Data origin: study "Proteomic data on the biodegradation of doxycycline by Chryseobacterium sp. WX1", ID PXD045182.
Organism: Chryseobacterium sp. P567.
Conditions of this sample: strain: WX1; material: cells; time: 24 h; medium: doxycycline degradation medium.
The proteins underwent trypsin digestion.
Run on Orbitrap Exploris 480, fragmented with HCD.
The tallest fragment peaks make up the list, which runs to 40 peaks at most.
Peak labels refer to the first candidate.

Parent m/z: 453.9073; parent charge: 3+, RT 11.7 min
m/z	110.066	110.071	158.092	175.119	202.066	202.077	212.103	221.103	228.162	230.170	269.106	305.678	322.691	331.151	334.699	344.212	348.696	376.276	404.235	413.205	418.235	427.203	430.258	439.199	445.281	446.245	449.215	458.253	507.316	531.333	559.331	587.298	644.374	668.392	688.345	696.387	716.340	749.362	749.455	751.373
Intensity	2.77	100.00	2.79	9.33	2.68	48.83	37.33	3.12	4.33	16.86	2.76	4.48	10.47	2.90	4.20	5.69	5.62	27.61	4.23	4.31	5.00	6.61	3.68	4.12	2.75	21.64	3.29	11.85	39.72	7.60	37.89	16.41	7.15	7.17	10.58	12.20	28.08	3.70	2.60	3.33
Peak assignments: 376.276 [y1]; 507.316 [y2]; 644.374 [y3]; 322.691 [y3++]; 344.212 [b1]; 458.253 [b2]; 587.298 [b3]; 716.340 [b4]; 427.203 [b5++]; 430.258 [a2]; 688.345 [a4]; 269.106 [int HM]; 110.071 [immonium H]; 230.170 [cleaved tag]
Peptide candidates:
1. (tmt)-NNEEHMK(tmt) (prob. 0.98)
Chemical formula: C51[13C]8H96N14[15N]2O18S
Monoisotopic mass: 1358.7018 Da
Error: -1.3 ppm
Cleavages seen: 6 of 6
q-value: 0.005
From protein: Bifunctional purine biosynthesis protein PurH (purH, A0AAD0YSB6)
Residues: 80-86
Stretches of unproven order: none